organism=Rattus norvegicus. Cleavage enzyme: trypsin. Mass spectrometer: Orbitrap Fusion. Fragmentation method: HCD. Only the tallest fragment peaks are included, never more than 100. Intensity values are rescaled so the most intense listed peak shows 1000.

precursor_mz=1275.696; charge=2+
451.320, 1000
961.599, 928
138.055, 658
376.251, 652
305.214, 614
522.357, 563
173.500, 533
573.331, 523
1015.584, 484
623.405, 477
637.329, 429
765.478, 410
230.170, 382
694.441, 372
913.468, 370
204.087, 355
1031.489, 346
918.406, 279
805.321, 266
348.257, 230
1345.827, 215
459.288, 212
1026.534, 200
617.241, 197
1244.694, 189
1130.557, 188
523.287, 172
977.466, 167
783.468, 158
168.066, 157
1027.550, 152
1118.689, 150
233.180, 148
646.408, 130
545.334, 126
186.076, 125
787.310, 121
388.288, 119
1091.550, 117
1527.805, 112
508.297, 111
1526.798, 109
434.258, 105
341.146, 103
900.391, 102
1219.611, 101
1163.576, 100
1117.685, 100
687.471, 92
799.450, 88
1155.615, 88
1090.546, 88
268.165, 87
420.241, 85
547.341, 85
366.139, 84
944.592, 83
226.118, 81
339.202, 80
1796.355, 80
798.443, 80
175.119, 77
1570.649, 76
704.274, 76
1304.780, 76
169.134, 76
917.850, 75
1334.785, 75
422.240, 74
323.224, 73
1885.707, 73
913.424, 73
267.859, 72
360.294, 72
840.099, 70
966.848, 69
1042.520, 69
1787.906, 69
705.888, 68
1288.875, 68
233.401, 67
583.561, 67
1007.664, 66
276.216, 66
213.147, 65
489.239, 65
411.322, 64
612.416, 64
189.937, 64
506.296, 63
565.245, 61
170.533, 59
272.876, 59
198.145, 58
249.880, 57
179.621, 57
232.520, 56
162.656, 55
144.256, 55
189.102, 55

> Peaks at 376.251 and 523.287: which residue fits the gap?
The residue matching the gap of 147.036 is methionine (M) with oxidation, residue mass 147.035.

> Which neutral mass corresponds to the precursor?
It is 2549.377 Da, since (m/z − 1.00728) × 2 gives that value.

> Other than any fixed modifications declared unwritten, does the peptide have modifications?
Yes, it is modified: a TMTpro tag on the N-terminus, oxidation on M2 and a TMTpro tag on K19.

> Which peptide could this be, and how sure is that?
(tmtpro)-AM(ox)NPQDLQNTGVPVAATAK(tmtpro), 99%

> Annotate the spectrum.
451.320: y1
522.357: y2
623.405: y3
694.441: y4
765.478: y5
961.599: y7
1117.685: y9
376.251: b1
523.287: b2
637.329: b3
977.466: b6
1090.546: b7
459.288: b2-CH4SO
573.331: b3-CH4SO
798.443: b5-CH4SO
913.468: b6-CH4SO
348.257: a1
268.165: int. PVA
339.202: int. PVAA
341.146: int. PQD
305.214: intact tag
1091.550: b7 iso1

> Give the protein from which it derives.
Rab3 GTPase-activating protein non-catalytic subunit (Rab3gap2, Q5U1Z0), residues 1336 to 1354; it is shared, with other genes numbering 1.

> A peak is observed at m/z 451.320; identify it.
Assignment for m/z 451.320: y1, i.e. the last residue (K), charge 1+.